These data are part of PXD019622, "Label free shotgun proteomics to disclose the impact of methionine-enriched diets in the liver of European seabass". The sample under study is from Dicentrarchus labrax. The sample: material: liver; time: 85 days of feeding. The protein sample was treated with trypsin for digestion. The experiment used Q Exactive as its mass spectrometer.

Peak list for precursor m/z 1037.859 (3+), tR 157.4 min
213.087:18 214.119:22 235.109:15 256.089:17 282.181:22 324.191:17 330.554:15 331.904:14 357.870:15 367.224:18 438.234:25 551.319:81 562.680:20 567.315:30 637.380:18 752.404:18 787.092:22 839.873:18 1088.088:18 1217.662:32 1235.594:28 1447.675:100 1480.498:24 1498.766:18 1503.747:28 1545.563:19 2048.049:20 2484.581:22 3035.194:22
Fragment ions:
  324.191 b3
  438.234 b4
  551.319 b5
  567.315 internal PLLQD
  1235.594 y11
  1447.675 y13
Likeliest peptide: [Gln->pyro-Glu]-QLVNLPLLQDPSSYIPDTMDLTEDALAR (toss-up, 60%); something else (toss-up, 40%)